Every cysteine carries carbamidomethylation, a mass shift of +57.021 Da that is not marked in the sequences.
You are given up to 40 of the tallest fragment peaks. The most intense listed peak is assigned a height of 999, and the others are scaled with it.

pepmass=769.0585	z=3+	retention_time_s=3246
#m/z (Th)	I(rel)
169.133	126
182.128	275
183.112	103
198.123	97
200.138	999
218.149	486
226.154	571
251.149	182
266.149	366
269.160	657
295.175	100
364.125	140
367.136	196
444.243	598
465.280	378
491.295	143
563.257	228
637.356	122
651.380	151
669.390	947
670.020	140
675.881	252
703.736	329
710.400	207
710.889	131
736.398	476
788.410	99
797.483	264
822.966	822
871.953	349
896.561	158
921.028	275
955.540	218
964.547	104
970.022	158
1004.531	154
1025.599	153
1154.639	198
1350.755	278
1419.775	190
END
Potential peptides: {"AKS(ph)PVPKS(ph)PVEEVKPKPEAK": 0.99}
Elemental formula: C97H167N25O35P2
Monoisotopic mass: 2304.1532 Da
Precursor mass error: +0.2 ppm
Backbone bonds with an ion: 11 of 19
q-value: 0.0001
Organism: Rattus norvegicus
Peak assignments: 182.128 b2-18; 183.112 b2-17; 200.138 b2; 218.149 y2; 226.154 internal-PK; 269.160 b3-98; 364.125 internal-S(ph)PV; 367.136 b3; 444.243 y4; 465.280 b5-98; 563.257 b5; 651.380 y6-18; 669.390 y6; 675.881 y12^2+; 736.398 precursor-98^3+; 788.410 b7; 797.483 y7; 822.966 y15-98^2+; 871.953 y15^2+; 921.028 y17-98^2+; 970.022 y17^2+; 1004.531 y18-98^2+; 1025.599 y9; 1154.639 y10; 1350.755 y12; 1419.775 y13-98

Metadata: The study's record names Macaca mulatta and Rattus norvegicus. The digestion used trypsin. Mass spectrometer used: Q Exactive.